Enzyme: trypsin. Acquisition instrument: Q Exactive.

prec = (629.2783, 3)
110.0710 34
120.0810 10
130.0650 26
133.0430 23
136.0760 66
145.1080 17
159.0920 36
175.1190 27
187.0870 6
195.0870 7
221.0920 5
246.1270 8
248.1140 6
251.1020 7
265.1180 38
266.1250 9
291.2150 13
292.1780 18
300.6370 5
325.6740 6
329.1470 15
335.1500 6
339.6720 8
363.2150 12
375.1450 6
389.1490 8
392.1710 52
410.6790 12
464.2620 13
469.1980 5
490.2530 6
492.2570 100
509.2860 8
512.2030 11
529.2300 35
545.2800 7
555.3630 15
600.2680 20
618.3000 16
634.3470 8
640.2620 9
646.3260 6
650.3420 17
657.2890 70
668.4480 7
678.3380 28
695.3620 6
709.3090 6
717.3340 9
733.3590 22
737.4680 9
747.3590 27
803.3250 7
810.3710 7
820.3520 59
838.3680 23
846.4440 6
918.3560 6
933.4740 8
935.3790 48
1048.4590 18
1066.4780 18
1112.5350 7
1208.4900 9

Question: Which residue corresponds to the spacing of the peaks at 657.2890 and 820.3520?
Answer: The spacing of 163.0630 matches tyrosine (Y), whose residue mass is 163.0633.

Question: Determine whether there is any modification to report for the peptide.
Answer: Yes, as follows: an iTRAQ 4-plex tag on the N-terminus, carbamidomethylation on C5 and carbamidomethylation on C13.

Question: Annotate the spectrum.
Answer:
* 175.1190 = y1
* 335.1500 = y2
* 392.1710 = y3
* 529.2300 = y4
* 265.1180 = y4 2+
* 600.2680 = y5
* 300.6370 = y5 2+
* 657.2890 = y6
* 329.1470 = y6 2+
* 820.3520 = y7
* 410.6790 = y7 2+
* 935.3790 = y8
* 1048.4590 = y9
* 1208.4900 = y10
* 292.1780 = b1
* 363.2150 = b2
* 492.2570 = b3
* 678.3380 = b4
* 838.3680 = b5
* 1066.4780 = b7
* 375.1450 = y3-NH3
* 512.2030 = y4-NH3
* 640.2620 = y6-NH3
* 803.3250 = y7-NH3
* 918.3560 = y8-NH3
* 464.2620 = a3
* 650.3420 = a4
* 810.3710 = a5
* 195.0870 = int HG
* 221.0920 = int YG
* 266.1250 = int GAH
* 389.1490 = int C(+57.02)LD
* 110.0710 = imm H
* 120.0810 = imm F
* 133.0430 = imm C(cam)
* 136.0760 = imm Y
* 159.0920 = imm W
* 145.1080 = whole tag

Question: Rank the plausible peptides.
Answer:
- (+144.10)-FAEWC(+57.02)LDYGAHGC(+57.02)R, probability 99%

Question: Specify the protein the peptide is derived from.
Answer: LanC-like protein 2 (Lancl2, Q9JJK2), residues 396 to 409.

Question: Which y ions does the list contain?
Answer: y1, y2, y3, y4, y5, y6, y7, y8, y9 and y10.

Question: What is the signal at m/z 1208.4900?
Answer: Assignment for m/z 1208.4900: y10, i.e. the last 10 residues (CLDYGAHGCR), charge 1+.

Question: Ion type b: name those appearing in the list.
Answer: b1, b2, b3, b4, b5 and b7.